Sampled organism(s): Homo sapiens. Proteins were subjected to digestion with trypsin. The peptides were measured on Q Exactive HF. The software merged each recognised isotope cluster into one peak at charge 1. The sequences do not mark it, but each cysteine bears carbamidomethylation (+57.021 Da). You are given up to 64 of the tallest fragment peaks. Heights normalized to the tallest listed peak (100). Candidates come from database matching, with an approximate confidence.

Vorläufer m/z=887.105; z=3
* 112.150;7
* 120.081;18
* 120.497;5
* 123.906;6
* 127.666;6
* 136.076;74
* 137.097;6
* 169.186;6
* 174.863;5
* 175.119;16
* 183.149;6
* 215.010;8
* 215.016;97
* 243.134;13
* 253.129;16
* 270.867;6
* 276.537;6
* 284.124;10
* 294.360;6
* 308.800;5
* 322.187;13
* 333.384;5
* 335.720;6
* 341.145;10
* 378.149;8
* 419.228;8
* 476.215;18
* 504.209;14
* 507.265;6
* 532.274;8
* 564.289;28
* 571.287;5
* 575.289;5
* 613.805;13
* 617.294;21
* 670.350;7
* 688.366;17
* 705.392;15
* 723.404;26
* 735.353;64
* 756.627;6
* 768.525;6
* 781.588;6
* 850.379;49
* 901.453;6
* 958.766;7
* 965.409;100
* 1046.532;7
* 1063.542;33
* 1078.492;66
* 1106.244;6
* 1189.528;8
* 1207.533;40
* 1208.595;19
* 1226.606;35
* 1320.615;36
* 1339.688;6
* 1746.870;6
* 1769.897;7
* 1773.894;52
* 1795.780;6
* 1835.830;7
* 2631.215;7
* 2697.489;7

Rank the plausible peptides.
QPPLSTVPADGYILELDDGNGGQFR - 99%

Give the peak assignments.
965.409  y9
136.076  imm. Y
1078.492  y10
735.353  y7
850.379  y8
1207.533  y11
1320.615  y12
1226.606  b12
1063.542  b11
564.289  y5
723.404  b7
617.294  int(PADGYI)
1208.595  b12-H2O
120.081  imm. F
175.119  y1
705.392  b7-H2O
504.209  int(PADGY)
243.134  int(LE)
322.187  y2
341.145  int(PADG)
284.124  int(PAD)
419.228  b4-NH3
1189.528  y11-H2O
1339.688  b13
507.265  y4

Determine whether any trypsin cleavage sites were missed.
No, none.

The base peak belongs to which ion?
The peak at m/z 965.409 is y9: the last 9 residues (DDGNGGQFR), charge 1+.